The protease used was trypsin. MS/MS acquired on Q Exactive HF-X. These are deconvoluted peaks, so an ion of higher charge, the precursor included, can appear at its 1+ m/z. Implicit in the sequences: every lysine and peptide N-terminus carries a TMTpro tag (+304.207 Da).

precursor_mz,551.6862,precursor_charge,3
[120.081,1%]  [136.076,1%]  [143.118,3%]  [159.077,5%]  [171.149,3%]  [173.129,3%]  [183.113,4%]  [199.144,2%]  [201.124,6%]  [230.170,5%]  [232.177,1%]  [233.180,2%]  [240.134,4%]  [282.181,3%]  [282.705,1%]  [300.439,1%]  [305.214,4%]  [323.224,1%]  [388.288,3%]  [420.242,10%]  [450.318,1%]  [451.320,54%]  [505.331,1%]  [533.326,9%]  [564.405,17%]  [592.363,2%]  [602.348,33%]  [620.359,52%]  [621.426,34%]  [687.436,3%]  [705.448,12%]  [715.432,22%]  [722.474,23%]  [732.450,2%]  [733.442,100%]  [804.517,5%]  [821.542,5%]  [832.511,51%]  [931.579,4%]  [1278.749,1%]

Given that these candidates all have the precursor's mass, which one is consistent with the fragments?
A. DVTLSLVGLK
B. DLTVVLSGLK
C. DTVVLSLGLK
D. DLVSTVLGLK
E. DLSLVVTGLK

Answer: E (DLSLVVTGLK). Totals of matched b and y ions: 7 for A, 9 for B, 8 for C, 6 for D and 12 for E.

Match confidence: 99%
Marked peaks: {"y1": 451.320, "y2": 564.405, "y2(2+)": 282.705, "y3": 621.426, "y4": 722.474, "y5": 821.542, "b1": 420.242, "b2": 533.326, "b3": 620.359, "b4": 733.442, "b5": 832.511, "b6": 931.579, "y4-NH3": 705.448, "y5-NH3": 804.517, "b3-H2O": 602.348, "b4-H2O": 715.432, "a2": 505.331, "a3": 592.363, "int. TG": 159.077, "int. VV-CO": 171.149, "int. LS-CO": 173.129, "int. LS-H2O": 183.113, "int. VV": 199.144, "int. LS": 201.124, "tag ion": 305.214}